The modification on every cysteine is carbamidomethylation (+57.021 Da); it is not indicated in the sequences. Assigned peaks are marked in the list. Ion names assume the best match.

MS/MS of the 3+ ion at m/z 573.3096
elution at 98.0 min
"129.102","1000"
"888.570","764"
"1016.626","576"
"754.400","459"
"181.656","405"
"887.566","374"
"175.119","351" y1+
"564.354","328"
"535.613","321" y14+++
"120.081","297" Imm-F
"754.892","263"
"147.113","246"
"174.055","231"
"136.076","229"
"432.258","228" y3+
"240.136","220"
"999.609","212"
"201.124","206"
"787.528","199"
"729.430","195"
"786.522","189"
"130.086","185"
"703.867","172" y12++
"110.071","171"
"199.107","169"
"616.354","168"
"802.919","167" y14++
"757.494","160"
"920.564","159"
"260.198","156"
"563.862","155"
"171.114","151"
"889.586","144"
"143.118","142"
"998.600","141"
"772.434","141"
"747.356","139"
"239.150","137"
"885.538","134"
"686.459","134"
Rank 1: LPTGVKDEFDALKER [probable, 90%]
PTMs: none
Theoretical neutral mass: 1716.9046 Da
Mass error: +1.3 ppm
Share of listed intensity explained: 15%
Backbone bonds with an ion: 4 of 14
Protein: Phosphoenolpyruvate carboxykinase [GTP] (pckG, P9WIH3)
Location: 590-604
Neutral mass: 1716.907 Da
Stretches of unproven order: P2-T3, G4-L12, K13-E14

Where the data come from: Origin (species): Mycobacterium tuberculosis H37Rv. Peptides were generated by digestion with trypsin. The data come from Orbitrap Eclipse.